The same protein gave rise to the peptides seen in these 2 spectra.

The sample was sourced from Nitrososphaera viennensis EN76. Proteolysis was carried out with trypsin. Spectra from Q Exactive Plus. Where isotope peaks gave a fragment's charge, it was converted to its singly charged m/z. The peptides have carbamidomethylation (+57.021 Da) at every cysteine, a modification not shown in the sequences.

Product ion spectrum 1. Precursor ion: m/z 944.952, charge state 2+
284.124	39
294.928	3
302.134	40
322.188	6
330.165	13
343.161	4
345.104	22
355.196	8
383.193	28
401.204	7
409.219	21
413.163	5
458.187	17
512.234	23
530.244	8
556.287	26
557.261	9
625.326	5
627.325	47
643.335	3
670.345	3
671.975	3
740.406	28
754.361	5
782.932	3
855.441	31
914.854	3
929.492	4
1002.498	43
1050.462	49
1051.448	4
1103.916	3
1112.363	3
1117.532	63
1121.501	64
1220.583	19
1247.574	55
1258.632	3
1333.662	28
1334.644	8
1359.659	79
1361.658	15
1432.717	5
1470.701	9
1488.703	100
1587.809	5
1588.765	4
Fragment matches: 322.19: y2 +FR, 409.22: y3 +S, 556.29: y4 +F, 627.33: y5 +A, 740.41: y6 +I, 855.44: y7 +D, 1002.50: y8 +F, 1117.53: y9 +D, 1359.66: y11 +LE, 1488.70: y12 +E, 302.13: b3 +AET, 401.20: b4 +V, 530.24: b5 +E, 643.34: b6 +L, 1470.70: y12-H2O, 284.12: b3-H2O, 383.19: b4-H2O, 512.23: b5-H2O, 625.33: b6-H2O, 754.36: b7-H2O, 330.17: int. ETV
Peptide candidates:
1. AETVELEDFDIAFSFR (prob. 99%)

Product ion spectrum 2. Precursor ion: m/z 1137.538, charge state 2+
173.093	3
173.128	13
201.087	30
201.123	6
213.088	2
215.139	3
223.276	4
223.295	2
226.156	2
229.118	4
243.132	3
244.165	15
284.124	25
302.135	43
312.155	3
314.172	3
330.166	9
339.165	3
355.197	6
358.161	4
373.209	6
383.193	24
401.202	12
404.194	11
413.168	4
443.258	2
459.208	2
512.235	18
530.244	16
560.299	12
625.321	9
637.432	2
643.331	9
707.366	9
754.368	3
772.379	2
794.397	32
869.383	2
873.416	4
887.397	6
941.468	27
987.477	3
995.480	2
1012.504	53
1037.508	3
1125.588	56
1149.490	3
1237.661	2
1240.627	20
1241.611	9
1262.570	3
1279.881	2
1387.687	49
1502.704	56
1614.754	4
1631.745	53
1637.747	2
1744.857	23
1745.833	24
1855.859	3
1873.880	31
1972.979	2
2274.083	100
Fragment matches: 244.17: y2 +PK, 404.19: y3 +C, 560.30: y4 +R, 707.37: y5 +F, 794.40: y6 +S, 941.47: y7 +F, 1012.50: y8 +A, 1125.59: y9 +I, 1240.63: y10 +D, 1387.69: y11 +F, 1502.70: y12 +D, 1631.75: y13 +E, 1744.86: y14 +L, 1873.88: y15 +E, 1972.98: y16 +V, 1037.51: y17^2+ +T, 201.09: b2 +AE, 302.14: b3 +T, 401.20: b4 +V, 530.24: b5 +E, 643.33: b6 +L, 772.38: b7 +E, 887.40: b8 +D, 1149.49: b10 +FD, 1262.57: b11 +I, 226.16: y2-H2O, 995.48: y8-NH3, 1614.75: y13-NH3, 1855.86: y15-H2O, 284.12: b3-H2O, 383.19: b4-H2O, 512.24: b5-H2O, 625.32: b6-H2O, 754.37: b7-H2O, 869.38: b8-H2O, 173.09: a2, 373.21: a4, 2274.08: precursor, 173.13: int. TV-CO, 201.12: int. TV, 215.14: int. EL-CO, 229.12: int. VE, 243.13: int. EL, 312.16: int. ETV-H2O, 330.17: int. ETV, 358.16: int. LED, 459.21: int. ETVE
Peptide candidates:
1. AETVELEDFDIAFSFRCPK (prob. 99%)

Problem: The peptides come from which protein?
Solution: Uncharacterized protein (NVIE_004740, A0A060HH42).

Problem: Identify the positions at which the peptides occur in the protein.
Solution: AETVELEDFDIAFSFR (2-17), AETVELEDFDIAFSFRCPK (2-20).

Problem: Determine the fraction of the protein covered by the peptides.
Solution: Sequence coverage is 31% (19 of 62 residues).